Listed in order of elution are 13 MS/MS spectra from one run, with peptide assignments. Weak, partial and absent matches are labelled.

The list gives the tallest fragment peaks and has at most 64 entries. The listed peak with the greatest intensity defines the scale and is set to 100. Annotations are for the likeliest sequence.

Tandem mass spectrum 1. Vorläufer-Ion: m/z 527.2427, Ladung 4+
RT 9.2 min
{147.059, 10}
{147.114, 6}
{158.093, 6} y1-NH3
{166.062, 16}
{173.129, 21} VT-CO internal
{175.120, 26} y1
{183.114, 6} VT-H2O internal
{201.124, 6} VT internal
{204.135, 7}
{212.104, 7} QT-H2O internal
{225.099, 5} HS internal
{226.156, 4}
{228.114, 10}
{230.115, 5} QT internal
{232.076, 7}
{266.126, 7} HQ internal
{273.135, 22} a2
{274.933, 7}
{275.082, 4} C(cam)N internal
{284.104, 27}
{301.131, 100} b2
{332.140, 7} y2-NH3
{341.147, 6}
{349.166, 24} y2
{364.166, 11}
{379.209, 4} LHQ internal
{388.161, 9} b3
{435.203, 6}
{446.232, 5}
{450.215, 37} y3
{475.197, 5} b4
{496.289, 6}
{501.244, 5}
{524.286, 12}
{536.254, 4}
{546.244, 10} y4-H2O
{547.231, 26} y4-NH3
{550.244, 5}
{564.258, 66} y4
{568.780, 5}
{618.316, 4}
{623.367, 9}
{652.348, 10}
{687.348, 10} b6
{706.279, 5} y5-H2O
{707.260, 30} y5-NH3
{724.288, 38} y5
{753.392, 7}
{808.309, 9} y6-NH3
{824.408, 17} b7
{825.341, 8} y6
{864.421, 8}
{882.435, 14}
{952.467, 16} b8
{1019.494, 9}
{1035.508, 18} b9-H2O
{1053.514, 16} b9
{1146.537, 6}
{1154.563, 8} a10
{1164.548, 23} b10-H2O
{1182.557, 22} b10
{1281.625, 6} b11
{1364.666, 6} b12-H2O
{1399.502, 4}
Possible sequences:
#1 YHSSVLHQTEVTC(cam)NTC(pam)R | fairly confident, 90%

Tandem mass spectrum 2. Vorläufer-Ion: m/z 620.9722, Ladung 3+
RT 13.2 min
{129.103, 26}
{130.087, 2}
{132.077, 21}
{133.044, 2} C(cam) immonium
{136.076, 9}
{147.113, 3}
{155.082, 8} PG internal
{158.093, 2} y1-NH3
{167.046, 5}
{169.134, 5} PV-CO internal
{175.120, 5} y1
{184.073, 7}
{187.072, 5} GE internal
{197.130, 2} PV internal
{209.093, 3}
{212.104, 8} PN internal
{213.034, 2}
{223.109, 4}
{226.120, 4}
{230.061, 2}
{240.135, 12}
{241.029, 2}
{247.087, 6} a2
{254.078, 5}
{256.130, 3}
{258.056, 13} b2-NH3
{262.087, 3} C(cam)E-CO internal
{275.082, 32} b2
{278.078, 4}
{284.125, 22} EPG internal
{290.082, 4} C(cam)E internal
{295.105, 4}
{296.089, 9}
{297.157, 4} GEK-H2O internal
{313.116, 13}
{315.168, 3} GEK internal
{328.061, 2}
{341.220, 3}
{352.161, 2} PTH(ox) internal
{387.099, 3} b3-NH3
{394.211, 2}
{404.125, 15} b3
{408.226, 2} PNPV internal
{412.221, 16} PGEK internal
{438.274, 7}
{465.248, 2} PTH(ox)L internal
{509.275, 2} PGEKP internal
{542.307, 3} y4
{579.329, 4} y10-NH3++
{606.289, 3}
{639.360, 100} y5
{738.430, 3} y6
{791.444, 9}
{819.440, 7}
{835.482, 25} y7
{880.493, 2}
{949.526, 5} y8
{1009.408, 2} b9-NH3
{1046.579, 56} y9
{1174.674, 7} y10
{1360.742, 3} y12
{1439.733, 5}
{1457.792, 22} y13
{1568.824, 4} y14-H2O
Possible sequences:
#1 NC(cam)EPGEKPNPVPTH(ox)LR | leaning, 70%
#2 something unlisted | doubtful, 30%

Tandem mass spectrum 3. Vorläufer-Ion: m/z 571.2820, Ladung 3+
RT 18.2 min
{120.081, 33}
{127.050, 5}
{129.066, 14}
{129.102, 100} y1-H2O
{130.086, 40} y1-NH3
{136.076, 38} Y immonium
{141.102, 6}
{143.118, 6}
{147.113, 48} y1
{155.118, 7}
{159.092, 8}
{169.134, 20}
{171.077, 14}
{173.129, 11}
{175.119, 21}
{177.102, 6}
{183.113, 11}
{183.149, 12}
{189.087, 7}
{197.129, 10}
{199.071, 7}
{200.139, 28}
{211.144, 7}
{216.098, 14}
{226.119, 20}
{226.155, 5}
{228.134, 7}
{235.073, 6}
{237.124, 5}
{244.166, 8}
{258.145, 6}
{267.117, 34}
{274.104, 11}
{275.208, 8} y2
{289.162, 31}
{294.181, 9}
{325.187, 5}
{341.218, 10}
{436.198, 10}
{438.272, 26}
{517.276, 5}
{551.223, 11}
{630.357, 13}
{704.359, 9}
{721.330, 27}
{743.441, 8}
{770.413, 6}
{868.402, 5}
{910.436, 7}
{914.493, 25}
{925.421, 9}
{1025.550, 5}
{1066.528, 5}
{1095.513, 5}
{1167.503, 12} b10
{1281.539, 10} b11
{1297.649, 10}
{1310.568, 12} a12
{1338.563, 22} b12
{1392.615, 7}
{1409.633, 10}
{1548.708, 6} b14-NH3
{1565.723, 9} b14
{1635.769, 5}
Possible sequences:
#1 NGPLIIYENDNGVKK + a calcium ion in place of two protons (+37.947 Da) (site open) | doubtful, 25%
#2 something unlisted | leaning, 75%

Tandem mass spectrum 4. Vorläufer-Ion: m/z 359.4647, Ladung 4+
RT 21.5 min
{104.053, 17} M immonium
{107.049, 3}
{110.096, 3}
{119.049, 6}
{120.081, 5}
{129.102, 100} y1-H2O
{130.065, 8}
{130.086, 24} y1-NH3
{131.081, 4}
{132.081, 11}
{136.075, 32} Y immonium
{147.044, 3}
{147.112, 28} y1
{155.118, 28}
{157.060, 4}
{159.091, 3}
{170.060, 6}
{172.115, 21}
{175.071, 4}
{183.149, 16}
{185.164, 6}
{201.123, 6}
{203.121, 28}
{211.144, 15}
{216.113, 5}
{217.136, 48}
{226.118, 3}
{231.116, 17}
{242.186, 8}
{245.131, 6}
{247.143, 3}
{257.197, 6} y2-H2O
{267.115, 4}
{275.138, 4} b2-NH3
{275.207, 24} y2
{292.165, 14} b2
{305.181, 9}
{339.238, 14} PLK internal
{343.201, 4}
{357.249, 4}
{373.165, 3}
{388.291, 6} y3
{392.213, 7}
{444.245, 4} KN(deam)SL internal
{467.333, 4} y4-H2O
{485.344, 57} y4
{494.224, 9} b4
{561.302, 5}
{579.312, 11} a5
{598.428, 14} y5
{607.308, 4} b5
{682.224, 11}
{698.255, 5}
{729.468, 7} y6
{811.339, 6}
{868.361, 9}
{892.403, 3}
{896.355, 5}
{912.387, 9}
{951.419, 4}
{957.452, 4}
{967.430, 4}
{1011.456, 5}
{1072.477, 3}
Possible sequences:
#1 YKN(deam)SLVMIPLKK | fairly confident, 95%

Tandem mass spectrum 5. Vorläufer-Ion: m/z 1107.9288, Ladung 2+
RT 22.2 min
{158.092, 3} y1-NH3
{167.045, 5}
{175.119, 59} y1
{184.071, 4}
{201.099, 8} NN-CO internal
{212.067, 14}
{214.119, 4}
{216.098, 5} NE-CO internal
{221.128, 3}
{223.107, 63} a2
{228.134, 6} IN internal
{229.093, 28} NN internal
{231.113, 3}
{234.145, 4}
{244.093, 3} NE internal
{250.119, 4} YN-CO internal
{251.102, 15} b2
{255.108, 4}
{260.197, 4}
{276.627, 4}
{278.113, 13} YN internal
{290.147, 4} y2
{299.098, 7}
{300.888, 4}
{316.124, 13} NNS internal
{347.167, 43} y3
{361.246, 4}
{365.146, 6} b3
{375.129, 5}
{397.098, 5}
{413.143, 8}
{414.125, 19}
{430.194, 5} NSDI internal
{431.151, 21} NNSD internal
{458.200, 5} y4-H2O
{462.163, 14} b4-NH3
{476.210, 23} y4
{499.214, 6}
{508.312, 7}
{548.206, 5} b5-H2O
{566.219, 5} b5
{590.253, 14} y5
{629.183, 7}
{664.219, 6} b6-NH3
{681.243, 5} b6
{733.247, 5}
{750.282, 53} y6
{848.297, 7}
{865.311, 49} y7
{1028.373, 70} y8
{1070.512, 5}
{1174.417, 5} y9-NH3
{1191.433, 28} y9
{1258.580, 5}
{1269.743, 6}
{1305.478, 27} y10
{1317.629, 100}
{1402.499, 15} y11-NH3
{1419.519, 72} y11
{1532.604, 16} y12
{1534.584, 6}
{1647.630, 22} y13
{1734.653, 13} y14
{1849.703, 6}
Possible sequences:
#1 SYNNSDINNYYDC(cam)NEGDR as its M+2 isotope | confident, 99%

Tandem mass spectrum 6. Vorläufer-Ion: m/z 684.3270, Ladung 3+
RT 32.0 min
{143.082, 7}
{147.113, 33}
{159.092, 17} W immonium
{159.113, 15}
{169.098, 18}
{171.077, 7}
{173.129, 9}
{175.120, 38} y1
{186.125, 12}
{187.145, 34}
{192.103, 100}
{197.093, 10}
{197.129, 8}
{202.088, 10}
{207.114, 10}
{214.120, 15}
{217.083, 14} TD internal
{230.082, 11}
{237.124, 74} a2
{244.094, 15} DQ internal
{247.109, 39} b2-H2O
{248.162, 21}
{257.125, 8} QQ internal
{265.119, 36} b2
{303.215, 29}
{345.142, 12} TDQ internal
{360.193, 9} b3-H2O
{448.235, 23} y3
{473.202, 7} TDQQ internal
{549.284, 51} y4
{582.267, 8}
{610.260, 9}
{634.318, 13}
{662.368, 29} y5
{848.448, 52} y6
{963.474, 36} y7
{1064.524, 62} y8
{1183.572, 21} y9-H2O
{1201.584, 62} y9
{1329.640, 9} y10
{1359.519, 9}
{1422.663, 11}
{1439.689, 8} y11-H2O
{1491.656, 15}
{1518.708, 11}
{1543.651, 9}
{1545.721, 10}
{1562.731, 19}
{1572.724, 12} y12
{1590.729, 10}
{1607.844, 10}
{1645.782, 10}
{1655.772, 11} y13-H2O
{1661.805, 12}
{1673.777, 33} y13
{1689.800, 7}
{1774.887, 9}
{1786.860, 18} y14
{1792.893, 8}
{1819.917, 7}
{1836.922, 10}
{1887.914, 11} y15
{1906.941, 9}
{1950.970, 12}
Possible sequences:
#1 YTITDQQHTDWITC(pam)VR | leaning, 75%
#2 something unlisted | doubtful, 25%

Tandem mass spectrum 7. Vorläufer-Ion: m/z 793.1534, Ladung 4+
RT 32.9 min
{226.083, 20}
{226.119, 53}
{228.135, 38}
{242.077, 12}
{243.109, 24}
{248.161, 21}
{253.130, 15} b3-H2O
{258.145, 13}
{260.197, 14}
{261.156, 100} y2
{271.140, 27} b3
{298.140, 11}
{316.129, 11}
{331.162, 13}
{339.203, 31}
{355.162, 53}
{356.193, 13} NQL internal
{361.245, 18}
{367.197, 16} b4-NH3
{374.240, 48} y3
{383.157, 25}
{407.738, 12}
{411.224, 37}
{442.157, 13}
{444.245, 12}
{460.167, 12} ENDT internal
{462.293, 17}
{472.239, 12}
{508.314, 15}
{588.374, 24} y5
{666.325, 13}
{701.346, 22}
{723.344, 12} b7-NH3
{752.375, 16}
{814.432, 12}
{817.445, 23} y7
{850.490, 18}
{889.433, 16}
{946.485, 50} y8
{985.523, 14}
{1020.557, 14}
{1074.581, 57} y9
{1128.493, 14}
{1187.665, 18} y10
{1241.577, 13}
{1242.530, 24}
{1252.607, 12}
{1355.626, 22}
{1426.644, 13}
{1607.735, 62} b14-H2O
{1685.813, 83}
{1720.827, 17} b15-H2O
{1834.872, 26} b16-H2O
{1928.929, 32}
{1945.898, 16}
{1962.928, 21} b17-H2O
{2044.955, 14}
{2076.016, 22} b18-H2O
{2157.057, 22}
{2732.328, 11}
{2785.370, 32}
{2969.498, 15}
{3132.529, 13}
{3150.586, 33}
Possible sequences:
#1 QAALNNQLERENEDINQLKENDTILNK as its M+2 isotope | fairly confident, 85%
#2 something unlisted | doubtful, 15%

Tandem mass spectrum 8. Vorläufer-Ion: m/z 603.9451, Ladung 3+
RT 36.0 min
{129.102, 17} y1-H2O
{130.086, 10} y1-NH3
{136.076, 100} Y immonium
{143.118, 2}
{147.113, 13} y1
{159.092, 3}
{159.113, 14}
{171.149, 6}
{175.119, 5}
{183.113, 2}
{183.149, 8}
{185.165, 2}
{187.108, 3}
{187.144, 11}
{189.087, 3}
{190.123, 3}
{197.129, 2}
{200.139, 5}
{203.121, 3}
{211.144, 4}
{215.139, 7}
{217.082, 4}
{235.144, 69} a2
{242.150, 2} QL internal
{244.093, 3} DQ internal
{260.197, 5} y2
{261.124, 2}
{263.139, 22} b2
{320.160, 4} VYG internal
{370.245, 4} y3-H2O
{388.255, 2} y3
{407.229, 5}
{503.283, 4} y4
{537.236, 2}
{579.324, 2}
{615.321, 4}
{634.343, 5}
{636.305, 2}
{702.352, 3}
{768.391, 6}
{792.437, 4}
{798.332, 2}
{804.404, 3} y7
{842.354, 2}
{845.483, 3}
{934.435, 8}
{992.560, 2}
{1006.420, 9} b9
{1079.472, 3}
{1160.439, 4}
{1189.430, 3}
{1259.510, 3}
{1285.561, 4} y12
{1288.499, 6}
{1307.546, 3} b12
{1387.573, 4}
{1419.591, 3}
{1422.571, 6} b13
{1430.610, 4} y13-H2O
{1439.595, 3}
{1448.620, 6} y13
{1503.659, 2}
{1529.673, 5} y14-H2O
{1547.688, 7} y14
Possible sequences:
#1 YVVYGLSADTAEDQLK with a calcium ion in place of two protons (+37.947 Da) (unlocalised) | fairly confident, 90%

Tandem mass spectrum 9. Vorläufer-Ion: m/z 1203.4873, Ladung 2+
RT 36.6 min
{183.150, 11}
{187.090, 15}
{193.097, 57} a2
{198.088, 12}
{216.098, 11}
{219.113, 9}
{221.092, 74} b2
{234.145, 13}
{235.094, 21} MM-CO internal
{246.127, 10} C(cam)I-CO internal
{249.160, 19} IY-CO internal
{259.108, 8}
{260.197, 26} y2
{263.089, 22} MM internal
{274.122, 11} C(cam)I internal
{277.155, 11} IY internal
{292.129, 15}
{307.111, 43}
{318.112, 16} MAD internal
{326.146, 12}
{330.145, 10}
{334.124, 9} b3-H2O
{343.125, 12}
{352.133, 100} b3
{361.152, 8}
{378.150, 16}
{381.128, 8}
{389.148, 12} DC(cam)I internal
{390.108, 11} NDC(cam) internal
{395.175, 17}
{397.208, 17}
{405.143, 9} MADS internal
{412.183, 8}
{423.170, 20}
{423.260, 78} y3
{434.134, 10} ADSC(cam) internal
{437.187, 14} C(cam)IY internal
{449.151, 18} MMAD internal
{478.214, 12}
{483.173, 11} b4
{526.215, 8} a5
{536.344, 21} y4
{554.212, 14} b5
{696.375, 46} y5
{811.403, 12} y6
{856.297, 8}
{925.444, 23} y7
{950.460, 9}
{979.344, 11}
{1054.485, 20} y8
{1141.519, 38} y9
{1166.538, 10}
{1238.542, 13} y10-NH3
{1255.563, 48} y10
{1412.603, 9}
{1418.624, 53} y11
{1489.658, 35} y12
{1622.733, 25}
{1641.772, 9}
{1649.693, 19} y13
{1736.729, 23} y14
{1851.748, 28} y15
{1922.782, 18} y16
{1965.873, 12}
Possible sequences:
#1 GYMMADSC(cam)AYNSENDC(cam)IYIK as its M+1 isotope | confident, 99%

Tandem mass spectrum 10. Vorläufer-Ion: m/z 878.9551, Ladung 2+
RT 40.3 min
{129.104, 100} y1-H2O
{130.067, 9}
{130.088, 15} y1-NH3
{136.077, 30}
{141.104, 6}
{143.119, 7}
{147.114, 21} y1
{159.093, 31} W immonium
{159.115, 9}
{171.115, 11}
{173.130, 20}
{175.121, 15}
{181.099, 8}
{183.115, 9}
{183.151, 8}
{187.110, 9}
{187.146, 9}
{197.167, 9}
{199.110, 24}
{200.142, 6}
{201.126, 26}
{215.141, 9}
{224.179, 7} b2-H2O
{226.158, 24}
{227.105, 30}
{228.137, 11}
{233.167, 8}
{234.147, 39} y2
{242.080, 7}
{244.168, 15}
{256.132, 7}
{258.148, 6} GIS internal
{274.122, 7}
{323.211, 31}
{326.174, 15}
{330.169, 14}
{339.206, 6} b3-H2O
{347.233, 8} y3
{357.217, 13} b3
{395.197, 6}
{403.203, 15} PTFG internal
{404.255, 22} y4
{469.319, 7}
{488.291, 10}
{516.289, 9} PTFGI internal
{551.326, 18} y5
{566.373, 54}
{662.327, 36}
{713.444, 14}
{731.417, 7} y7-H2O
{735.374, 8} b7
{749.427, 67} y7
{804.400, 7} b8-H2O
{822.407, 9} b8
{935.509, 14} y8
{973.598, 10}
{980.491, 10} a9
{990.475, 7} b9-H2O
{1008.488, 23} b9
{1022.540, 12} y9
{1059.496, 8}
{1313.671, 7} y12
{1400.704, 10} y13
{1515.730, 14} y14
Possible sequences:
#1 KLDSGSFSWPTFGISK | fairly confident, 90%

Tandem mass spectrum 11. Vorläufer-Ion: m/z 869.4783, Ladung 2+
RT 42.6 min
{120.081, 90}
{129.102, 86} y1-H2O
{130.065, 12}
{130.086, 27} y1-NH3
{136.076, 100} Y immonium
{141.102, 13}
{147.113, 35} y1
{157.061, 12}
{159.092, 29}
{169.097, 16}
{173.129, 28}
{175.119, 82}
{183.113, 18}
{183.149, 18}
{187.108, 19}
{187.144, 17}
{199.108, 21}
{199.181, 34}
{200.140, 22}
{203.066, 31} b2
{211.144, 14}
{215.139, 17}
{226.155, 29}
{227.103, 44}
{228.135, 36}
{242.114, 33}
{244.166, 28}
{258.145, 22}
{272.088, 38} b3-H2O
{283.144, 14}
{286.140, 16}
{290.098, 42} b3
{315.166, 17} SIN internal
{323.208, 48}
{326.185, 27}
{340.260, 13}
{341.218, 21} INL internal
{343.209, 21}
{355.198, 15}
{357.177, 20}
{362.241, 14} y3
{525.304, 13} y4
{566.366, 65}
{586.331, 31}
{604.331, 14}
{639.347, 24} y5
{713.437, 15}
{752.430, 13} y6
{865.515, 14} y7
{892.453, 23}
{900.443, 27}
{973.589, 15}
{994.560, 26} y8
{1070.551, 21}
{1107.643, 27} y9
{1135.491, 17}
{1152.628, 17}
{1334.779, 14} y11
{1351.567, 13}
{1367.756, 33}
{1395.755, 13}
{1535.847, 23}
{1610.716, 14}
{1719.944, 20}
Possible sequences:
#1 SDSINLLELINYSKK as its M+1 isotope | confident, 99%

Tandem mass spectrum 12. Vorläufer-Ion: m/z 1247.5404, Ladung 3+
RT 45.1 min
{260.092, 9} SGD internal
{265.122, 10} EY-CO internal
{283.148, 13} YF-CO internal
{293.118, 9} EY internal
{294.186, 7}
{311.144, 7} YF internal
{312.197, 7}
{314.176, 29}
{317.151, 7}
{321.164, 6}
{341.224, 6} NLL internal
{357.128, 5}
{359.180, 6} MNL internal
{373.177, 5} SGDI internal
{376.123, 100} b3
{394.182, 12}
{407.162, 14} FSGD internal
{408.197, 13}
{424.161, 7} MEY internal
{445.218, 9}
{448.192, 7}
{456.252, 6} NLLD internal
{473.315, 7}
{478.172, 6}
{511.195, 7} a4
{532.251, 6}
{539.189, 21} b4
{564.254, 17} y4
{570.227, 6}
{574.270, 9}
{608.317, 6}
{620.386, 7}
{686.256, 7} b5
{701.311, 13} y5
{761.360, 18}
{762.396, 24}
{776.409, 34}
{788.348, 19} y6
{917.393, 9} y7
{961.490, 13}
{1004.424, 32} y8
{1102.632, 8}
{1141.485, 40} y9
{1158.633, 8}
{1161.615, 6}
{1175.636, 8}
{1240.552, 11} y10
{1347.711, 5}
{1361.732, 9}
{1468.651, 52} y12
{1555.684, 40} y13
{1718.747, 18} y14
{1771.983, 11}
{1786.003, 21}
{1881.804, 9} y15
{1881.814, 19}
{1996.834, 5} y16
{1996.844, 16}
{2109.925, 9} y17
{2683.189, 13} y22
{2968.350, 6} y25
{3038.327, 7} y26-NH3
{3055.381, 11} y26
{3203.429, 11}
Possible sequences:
#1 DMEYFSGDISQMNLLDYYSPMVHSESHC(cam)QEK | fairly confident, 90%

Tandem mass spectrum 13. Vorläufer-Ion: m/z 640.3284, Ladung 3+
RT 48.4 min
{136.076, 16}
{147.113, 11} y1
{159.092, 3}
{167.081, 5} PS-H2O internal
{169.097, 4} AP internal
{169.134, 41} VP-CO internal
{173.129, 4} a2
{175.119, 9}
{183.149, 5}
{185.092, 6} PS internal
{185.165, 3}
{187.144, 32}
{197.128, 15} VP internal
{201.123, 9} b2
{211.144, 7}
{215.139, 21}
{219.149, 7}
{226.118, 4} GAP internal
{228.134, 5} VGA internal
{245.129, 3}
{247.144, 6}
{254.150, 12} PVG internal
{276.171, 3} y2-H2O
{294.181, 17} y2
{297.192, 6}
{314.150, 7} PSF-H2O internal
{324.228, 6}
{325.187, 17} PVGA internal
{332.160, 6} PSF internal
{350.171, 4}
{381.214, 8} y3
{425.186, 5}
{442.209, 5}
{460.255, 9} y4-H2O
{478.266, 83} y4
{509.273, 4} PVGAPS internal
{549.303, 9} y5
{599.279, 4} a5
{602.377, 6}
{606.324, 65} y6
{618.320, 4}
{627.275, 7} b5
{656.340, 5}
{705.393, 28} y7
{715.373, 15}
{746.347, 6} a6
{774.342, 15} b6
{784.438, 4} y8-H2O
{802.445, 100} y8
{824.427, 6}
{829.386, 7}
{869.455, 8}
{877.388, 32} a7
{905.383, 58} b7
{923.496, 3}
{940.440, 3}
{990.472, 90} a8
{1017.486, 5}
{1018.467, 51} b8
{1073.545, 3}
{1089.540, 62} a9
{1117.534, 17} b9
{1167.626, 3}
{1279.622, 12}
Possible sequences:
#1 LSFQEFMIVPVGAPSFK with a sodium ion in place of a proton (+21.982 Da) (unlocalised) | fairly confident, 90%

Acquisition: Material from Plasmodium falciparum 3D7 was analysed. The study asks whether Plasmodium falciparum has a Mediator complex. It identifies interaction partners of the conserved Mediator subunit PfMed31 by co-immunoprecipitation of HA-tagged PfMed31 from parasites, followed by mass spectrometry. Only one pull-down run is deposited. The sample: strain: 3D7; genotype: PfMed31 HA-tagged; treatment: bait: PfMed31-HA. Peptides were generated by digestion with trypsin. Tandem mass spectra were obtained on Q Exactive.